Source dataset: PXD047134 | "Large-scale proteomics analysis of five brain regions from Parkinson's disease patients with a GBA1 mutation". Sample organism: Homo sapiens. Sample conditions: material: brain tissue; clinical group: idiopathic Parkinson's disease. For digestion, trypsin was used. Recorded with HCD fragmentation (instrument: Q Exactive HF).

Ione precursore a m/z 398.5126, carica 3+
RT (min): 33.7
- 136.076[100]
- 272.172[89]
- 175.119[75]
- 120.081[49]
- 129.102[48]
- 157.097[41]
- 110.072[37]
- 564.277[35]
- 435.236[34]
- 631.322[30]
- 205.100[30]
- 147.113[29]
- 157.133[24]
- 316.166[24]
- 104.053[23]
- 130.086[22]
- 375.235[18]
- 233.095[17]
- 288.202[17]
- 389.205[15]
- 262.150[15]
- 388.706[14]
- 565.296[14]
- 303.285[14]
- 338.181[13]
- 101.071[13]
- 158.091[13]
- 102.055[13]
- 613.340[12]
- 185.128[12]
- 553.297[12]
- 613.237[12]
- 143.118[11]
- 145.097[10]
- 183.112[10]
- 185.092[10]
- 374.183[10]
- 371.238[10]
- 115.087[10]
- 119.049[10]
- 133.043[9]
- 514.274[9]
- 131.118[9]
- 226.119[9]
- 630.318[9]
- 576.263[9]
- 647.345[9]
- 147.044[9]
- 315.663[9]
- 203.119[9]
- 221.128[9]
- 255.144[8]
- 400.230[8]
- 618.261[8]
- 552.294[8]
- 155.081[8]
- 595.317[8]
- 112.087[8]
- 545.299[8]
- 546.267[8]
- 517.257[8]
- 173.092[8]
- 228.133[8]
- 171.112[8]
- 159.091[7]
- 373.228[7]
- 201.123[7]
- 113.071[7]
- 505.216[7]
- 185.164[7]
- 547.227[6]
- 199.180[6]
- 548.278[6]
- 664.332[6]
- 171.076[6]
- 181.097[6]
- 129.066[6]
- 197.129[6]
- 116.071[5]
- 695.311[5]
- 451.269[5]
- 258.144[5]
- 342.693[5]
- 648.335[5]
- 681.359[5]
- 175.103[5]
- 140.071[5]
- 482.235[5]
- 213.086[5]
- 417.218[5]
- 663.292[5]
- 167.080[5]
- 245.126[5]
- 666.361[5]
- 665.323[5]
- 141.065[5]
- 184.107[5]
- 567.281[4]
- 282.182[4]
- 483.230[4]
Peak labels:
mz,ion
175.119,y1 +R
272.172,y2 +P
547.227,y4 +C[Carbamidomethyl]D
618.261,y5 +A
374.183,b3 +KNM
505.216,b4 +M
576.263,b5 +A
158.091,y1-NH3
255.144,y2-NH3
226.119,b2-NH3
113.071,b2-H2O++
104.053,Imm-M
112.087,Imm-R-NH3
133.043,Imm-C(cam)
Peptide call: KNMMAAC[Carbamidomethyl]DPR, near certain
Calculated mass: 1192.5151 Da
Mass error: +0.7 ppm
Measured neutral mass: 1192.516 Da
Residues whose order the peaks leave open: K1-M3, C7-D8